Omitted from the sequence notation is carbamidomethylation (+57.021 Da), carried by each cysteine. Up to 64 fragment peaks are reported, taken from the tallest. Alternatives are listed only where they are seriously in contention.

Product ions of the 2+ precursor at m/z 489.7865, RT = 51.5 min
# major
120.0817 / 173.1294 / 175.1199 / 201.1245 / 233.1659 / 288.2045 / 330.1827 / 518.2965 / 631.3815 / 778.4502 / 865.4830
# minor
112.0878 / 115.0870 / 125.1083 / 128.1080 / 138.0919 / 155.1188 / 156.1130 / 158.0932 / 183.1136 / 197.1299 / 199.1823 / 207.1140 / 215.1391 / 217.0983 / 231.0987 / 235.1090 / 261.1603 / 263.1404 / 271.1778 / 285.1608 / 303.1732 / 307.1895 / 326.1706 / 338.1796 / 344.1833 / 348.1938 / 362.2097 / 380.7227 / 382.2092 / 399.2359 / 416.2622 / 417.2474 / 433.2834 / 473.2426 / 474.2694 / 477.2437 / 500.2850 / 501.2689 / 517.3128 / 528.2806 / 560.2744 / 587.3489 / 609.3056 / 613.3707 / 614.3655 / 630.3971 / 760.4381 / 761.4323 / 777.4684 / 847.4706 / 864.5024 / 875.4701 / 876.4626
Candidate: LSFLTQ(deam)LR
Match confidence: almost certain
Mods: deamidation on Q6
Chemical formula: C45H75N11O13
Theoretical neutral mass: 977.5546 Da
Share of listed intensity explained: 85%
Taxon: Homo sapiens
Measured neutral mass: 977.558 Da
Peak identities: immonium F 120.0817, y4 518.2965, y6 778.4502, y5 631.3815, y2 288.2045, y7 865.4830, a2 173.1294, int(FL-CO) 233.1659, y1 175.1199, b3-H2O 330.1827, b2 201.1245, int(SF-CO) 207.1140, y3 417.2474, y7-H2O 847.4706, y2-NH3 271.1778, y5-H2O 613.3707, int(FL) 261.1603, int(SF) 235.1090, y1-NH3 158.0932, int(TQ(deam)) 231.0987, y4-NH3 501.2689, b3 348.1938, y6-H2O++ 380.7227, int(LTQ(deam)) 344.1833, b2-H2O 183.1136, y6-H2O 760.4381, y4-H2O 500.2850, y3-H2O 399.2359, int(LTQ(deam)-H2O) 326.1706, int(LT) 215.1391, int(LT-H2O) 197.1299, int(FLT) 362.2097, y5-H2O++ 307.1895, immonium R-NH3 112.0878, int(SF-H2O) 217.0983

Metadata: The sample was sourced from Homo sapiens. The digestion used trypsin. Frag. method: HCD.